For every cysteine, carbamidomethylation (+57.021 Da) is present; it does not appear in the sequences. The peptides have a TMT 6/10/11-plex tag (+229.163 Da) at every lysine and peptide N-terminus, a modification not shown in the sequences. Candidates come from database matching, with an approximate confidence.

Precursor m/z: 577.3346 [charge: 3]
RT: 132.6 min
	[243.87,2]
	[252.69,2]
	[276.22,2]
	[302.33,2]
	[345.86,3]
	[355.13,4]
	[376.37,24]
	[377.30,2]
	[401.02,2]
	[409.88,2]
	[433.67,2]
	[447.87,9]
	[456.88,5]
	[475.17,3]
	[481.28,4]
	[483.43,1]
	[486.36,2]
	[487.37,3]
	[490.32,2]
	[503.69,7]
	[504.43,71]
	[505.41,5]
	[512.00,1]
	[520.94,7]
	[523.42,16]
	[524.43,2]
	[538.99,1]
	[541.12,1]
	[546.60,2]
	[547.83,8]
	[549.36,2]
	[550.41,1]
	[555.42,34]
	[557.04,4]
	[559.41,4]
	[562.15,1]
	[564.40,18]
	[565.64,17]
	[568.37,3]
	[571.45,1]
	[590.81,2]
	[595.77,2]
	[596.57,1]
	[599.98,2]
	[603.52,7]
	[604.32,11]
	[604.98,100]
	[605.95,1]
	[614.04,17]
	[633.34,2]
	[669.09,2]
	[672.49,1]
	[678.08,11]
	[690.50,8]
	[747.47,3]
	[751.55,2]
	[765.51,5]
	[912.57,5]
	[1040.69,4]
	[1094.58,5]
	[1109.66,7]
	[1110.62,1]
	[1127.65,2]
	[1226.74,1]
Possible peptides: {"VTFTSFQSVQK": 0.99}
Theoretical neutral mass: 1728.9816 Da | Error: +0.2 ppm | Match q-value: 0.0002 | Precursor neutral mass: 1728.982 Da | Stretches of unproven order: V1-S5
Fragment annotation: y3++ at 302.33, y4++ at 345.86, y1 at 376.37, y1 13C at 377.30, y5++ at 409.88, b6-H2O++ at 447.87, b6++ at 456.88, y2-NH3 at 487.37, y2 at 504.43, y2 13C at 505.41, b7++ at 520.94, b8-H2O++ at 555.42, b3-H2O at 559.41, b8++ at 564.40, y8-H2O++ at 568.37, y3 at 603.52, b9-H2O++ at 604.98, b9++ at 614.04, b10-H2O++ at 669.09, b10++ at 678.08, y4 at 690.50, b5-H2O at 747.47, b5 at 765.51, b6 at 912.57, b7 at 1040.69, b8-H2O at 1109.66, b8 at 1127.65, b9 at 1226.74

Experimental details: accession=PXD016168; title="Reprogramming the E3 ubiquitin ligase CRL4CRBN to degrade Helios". Origin (species): Homo sapiens. The digesting enzyme was trypsin. Measured on Orbitrap Fusion Lumos (CID). Low-resolution MS/MS; allow 0.5 m/z on fragment masses.